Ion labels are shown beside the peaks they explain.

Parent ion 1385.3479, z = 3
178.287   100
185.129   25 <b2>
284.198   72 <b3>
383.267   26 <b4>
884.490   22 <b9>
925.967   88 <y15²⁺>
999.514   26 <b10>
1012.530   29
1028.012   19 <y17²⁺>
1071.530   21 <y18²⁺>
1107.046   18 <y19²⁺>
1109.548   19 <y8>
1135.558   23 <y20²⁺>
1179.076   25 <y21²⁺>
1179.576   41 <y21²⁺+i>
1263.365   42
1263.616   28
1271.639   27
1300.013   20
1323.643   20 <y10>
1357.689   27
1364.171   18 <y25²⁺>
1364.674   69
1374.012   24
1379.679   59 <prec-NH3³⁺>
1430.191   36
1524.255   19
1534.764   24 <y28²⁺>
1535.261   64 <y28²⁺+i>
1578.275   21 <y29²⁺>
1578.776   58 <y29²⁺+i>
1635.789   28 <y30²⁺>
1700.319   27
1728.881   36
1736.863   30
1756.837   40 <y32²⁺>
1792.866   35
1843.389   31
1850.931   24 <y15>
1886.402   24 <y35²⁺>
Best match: LAVVSTANQDSPLMGEAISGASGFPIM[+15.9949]GLDVWEHAYYLK
Confidence in the match: strong
PTMs: oxidation on M27
Formula: C187H285N45O58S2
Calculated monoisotopic mass: 4153.0177 Da
Bond coverage: 16 of 38
Observed mass: 4153.022 Da
Residues whose order the peaks leave open: L1-A2, S5-A7, N8-Q9, P12-M14, G15-I18, G23-F24, P25-L29, D30-V31, W32-K39

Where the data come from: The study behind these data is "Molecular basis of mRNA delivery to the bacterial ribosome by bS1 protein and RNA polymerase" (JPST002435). Sample from Escherichia coli. Experimental condition: fraction: peptide SEC fraction 5. Digestion of the proteins employed trypsin. Mass spectrometer: Orbitrap Fusion Lumos. Fragmentation method: HCD.